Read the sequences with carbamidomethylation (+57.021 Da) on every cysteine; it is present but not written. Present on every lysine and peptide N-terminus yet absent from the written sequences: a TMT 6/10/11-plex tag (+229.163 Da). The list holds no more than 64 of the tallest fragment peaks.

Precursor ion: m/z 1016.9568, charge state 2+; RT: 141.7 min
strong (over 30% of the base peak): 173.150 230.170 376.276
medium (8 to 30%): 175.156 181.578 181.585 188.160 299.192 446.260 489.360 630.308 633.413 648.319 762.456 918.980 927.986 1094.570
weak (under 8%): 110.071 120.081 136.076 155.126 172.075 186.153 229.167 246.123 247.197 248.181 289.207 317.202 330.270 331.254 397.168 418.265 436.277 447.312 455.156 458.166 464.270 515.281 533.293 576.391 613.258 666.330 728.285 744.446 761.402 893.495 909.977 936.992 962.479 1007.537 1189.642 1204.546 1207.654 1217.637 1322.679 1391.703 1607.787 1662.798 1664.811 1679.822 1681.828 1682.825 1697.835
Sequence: S[+79.9663]FSDIS[+79.9663]NMEGSLK
Est. probability: 50%
Other candidates: S[+79.9663]FS[+79.9663]DISNMEGSLK (45%)
Protein match: EF-hand calcium-binding domain-containing protein, putative (PF3D7_1025000, Q8IJF4)
Protein positions: 136-148
Precursor neutral mass: 2031.899 Da
Labelled peaks (best match): y1 (376.28); y2 (489.36); y3 (576.39); y4 (633.41); y5 (762.46); y6 (893.50); y7 (1007.54); b1 (397.17); y5-H2O (744.45); y9-H3PO4 (1189.64); y11-H3PO4 (1391.70); b2-H3PO4 (446.26); b3-H3PO4 (533.29); b3-H2O (613.26); b4-H3PO4 (648.32); b4-H2O (728.29); b5-H3PO4 (761.40); imm F (120.08); whole tag (230.17)

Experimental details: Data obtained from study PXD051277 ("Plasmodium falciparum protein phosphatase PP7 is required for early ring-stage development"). Sampled organism(s): Plasmodium falciparum 3D7. The sample: strain: 3D7 DiCre PP7-HA:loxP; material: schizonts (saponin-lysed parasite pellet); medium: RPMI 1640 with Albumax II in human erythrocytes; extract: SMOAC phosphopeptide enrichment, basic reversed-phase fractionation; tmt channels: vehicle (DMSO) vs rapamycin-induced PP7 disruption, 5 each; fraction: fraction 4. Proteolysis: trypsin. Instrument: Orbitrap Eclipse, HCD.